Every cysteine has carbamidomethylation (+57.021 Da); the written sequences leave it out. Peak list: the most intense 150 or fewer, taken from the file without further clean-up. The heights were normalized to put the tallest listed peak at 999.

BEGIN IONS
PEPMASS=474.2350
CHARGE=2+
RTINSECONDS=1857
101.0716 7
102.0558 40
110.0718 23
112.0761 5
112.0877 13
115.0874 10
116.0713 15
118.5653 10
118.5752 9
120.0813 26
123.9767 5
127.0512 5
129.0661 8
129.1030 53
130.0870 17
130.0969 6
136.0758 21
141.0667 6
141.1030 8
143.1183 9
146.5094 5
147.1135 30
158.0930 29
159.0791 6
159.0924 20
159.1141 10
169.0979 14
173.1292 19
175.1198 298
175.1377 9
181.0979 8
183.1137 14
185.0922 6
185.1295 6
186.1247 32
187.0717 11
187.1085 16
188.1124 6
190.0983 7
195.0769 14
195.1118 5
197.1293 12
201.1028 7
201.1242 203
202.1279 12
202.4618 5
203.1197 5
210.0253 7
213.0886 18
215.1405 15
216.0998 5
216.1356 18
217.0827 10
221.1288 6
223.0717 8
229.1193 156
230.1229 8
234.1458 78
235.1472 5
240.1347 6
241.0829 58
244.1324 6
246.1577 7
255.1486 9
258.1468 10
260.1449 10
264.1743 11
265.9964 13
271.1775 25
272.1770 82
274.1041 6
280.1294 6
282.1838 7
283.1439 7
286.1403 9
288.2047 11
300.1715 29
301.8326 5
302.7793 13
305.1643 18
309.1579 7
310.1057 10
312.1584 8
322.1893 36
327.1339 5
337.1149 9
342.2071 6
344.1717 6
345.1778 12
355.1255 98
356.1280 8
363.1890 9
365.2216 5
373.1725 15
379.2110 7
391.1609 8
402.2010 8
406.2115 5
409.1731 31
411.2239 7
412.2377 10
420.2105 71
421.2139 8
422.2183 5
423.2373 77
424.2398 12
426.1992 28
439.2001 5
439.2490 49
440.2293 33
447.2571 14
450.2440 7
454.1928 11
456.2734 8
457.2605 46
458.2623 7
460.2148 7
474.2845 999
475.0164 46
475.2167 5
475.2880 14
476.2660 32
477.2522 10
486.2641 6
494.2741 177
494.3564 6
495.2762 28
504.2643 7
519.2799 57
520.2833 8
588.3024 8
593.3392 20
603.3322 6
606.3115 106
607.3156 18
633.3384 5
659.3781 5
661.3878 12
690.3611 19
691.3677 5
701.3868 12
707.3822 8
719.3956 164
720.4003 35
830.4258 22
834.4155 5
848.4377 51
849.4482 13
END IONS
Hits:
  [Glu->pyro-Glu]-EENVATFR | moderate, 75%
Neutral mass: 946.455 Da
Assigned peaks:
mz,ion
102.0558,immonium E
112.0877,immonium R-NH3
120.0813,immonium F
158.0930,y1-NH3
175.1198,y1
213.0886,a2
223.0717,b2-H2O
241.0829,b2
305.1643,y2-NH3
322.1893,y2
327.1339,a3
337.1149,b3-H2O
355.1255,b3
356.1280,b3 M+1
406.2115,y3-NH3
423.2373,y3
424.2398,y3 M+1
426.1992,a4
454.1928,b4
476.2660,y4-H2O
477.2522,y4-NH3
494.2741,y4
495.2762,y4 M+1
593.3392,y5
690.3611,y6-NH3
691.3677,y6-NH3 M+1
707.3822,y6

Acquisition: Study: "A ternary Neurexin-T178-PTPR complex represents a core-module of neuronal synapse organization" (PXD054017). Species in the dataset: Mus musculus and Rattus norvegicus. Digest: trypsin. For these spectra the fragmentation method was HCD.